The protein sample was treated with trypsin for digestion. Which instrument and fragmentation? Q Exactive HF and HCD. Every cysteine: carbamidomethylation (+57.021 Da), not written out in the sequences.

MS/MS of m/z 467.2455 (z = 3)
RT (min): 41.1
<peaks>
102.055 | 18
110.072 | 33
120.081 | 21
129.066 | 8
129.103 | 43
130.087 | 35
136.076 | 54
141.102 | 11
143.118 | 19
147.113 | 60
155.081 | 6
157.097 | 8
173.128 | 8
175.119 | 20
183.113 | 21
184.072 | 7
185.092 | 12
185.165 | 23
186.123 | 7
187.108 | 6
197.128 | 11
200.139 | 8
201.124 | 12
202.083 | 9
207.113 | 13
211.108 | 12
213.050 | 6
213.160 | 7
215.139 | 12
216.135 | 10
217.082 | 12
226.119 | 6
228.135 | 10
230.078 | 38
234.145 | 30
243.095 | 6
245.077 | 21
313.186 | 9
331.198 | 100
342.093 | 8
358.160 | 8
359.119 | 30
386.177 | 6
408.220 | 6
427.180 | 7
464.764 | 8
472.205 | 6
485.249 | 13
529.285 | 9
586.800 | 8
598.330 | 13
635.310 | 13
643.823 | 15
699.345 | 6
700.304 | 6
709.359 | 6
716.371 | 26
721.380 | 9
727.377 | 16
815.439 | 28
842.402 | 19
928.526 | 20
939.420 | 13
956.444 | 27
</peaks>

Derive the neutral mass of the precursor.
(m/z − 1.00728) × 3 = 1398.715 Da.

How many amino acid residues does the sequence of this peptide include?
12 amino acid residues.

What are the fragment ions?
y1 +K	147.113
y2 +S	234.145
y3 +P	331.198
y6 +NRD	716.371
y7 +V	815.439
y7++	408.220
y8 +L	928.526
y8++	464.764
y9++ +E	529.285
y10++ +D	586.800
y11++ +N	643.823
b2 +IN	228.135
b4 +DE	472.205
y1-H2O	129.103
y1-NH3	130.087
y2-H2O	216.135
y3-H2O	313.186
y3-H2O++	157.097
y6-NH3	699.345
y11-NH3++	635.310
b2-NH3	211.108
a2	200.139
int(DEL)	358.160
int(NDE)	359.119
int(NRD)	386.177
int(VNRD)	485.249
E immonium	102.055

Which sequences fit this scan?
INDELVNRDPSK
Probability correct: 0.99

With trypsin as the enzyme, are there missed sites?
1, on the C-terminal side of R8.

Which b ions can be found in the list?
b2 and b4.

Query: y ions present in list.
y1, y2, y3, y6, y7, y8, y9, y10 and y11.

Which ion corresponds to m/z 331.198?
You are looking at y3 at m/z 331.198, which corresponds to the last 3 residues (PSK), charge 1+.